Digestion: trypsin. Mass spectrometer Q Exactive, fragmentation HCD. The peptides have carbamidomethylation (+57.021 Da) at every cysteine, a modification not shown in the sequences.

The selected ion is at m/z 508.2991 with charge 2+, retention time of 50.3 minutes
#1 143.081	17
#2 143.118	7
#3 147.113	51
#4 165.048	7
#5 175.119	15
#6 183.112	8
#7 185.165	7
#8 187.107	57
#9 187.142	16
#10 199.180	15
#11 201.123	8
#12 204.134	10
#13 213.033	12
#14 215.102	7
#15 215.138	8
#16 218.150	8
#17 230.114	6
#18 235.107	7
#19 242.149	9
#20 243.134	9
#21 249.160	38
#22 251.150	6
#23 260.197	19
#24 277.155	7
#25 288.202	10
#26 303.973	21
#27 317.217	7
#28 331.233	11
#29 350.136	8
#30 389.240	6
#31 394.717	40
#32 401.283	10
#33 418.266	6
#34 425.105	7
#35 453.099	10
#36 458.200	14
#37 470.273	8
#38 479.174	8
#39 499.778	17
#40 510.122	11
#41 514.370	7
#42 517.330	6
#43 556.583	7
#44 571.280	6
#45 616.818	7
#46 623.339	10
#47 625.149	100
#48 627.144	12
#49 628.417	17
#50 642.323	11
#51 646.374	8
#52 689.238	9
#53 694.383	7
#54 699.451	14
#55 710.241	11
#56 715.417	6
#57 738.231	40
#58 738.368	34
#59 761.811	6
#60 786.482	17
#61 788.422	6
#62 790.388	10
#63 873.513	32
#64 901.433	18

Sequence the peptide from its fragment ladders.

Since the precursor at m/z 508.2991 has charge 2+, its neutral mass is 1014.584 Da.

Series: y; read from: C-terminus; start: water plus a proton (19.018):
y1 175.119: +156.101 = R
y2 288.202: +113.083 = L/I
y3 401.283: +113.081 = L/I
y4 514.370: +113.087 = L/I
y5 628.417: +114.047 = N
y6 699.451: +71.034 = A
y7 786.482: +87.031 = S
y8 873.513: +87.031 = S
Whole peptide (MH+) minus the last y ion: 142.08 = a gap consistent with A + A

Start at 1.007 (a proton) and follow the b series from the N-terminus:
b2 143.081: +142.074 = a gap consistent with A + A
b3 230.114: +87.033 = S

Combined: (142.074 Da)SSANLLLR. These steps give only the mass of each gap. L = Leu or Ile.

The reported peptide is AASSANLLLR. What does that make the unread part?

AA accounts for the 142.074 gap (calc. 142.074).
Whole peptide: calculated 1014.582 Da, measured 1014.584.

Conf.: 99%
Marked peaks: 143.081 b2, 175.119 y1, 230.114 b3, 288.202 y2, 401.283 y3, 514.370 y4, 628.417 y5, 699.451 y6, 786.482 y7, 873.513 y8